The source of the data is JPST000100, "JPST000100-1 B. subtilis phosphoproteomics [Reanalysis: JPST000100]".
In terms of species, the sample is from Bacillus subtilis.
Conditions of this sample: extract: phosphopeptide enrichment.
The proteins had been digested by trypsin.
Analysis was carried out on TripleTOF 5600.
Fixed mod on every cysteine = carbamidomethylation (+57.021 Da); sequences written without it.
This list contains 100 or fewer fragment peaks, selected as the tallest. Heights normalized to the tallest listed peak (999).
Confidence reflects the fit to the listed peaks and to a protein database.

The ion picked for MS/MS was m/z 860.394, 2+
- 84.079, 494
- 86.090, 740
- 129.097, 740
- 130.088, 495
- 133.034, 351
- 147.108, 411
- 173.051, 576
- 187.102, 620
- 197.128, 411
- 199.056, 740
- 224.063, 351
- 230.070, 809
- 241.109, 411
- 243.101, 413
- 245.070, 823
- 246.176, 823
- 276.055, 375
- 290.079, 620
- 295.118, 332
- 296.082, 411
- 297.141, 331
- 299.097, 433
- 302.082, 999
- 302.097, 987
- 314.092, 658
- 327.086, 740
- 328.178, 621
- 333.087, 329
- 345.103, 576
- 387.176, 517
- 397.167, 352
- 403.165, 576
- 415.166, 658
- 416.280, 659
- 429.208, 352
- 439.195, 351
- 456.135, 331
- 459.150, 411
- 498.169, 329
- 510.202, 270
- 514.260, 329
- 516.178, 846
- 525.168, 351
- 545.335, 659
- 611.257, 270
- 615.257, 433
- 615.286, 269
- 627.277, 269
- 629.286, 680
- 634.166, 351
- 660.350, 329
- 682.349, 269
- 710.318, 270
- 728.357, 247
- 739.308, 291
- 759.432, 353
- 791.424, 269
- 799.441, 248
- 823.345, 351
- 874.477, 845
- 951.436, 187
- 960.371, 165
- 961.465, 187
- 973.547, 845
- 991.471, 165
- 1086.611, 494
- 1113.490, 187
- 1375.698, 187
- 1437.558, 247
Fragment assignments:
* 130.088 = y1-NH3
* 246.176 = y2
* 345.103 = b4
* 416.280 = y4
* 429.208 = y8-NH3++
* 545.335 = y5
* 634.166 = b6
* 660.350 = y6
* 759.432 = y7
* 1086.611 = y10
* 1375.698 = y12
Candidate peptides:
- DGGDCELVDVDEGIVK (confidence 0.90)
Modified residues: only the fixed ones | Share of listed intensity explained: 16% | Taxon: Bacillus subtilis | Observed mass: 1718.773 Da